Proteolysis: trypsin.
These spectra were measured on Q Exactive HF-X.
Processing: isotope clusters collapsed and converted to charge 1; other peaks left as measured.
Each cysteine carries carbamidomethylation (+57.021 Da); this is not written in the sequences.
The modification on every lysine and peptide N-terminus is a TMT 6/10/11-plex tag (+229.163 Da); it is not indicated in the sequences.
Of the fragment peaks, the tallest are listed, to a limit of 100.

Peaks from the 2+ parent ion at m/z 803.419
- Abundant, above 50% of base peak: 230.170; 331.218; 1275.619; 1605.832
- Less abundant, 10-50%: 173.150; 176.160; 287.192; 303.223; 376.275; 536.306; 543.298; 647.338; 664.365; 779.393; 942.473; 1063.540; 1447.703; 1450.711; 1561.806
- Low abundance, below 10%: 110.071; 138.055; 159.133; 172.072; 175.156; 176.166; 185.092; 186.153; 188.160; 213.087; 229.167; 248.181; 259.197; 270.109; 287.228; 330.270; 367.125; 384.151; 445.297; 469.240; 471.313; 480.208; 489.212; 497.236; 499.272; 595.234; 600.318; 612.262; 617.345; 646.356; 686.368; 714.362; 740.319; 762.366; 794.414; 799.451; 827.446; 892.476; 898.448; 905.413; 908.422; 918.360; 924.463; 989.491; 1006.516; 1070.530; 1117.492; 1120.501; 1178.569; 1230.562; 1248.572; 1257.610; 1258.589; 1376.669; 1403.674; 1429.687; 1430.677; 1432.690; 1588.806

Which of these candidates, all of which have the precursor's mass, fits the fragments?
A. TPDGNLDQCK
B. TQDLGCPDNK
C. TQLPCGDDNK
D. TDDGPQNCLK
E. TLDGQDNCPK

A fits best. Match counts for b and y ions: 17 for A, 4 for B, 4 for C, 5 for D and 4 for E.

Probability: 0.99
Assigned peaks: 1605.832 [p], 230.170 [intact tag], 331.218 [b1], 1275.619 [y9], 664.365 [y3], 303.223 [a1], 543.298 [b3], 1063.540 [y7], 942.473 [b7], 536.306 [y2], 376.275 [y1], 779.393 [y4], 647.338 [y3-NH3], 794.414 [p-H2O 2+], 714.362 [b5], 892.476 [y5], 384.151 [internal PDGN], 1070.530 [b8], 1178.569 [y8], 612.262 [internal PDGNLD], 827.446 [b6], 1006.516 [y6], 646.356 [y3-H2O], 600.318 [b4], 213.087 [internal PD], 1258.589 [y9-NH3], 497.236 [internal PDGNL], 270.109 [internal PDG], 1257.610 [y9-H2O], 686.368 [a5], 762.366 [y4-NH3], 799.451 [a6], 1230.562 [b9], 185.092 [internal PD-CO], 924.463 [b7-H2O], 989.491 [y6-NH3], 172.072 [internal GN]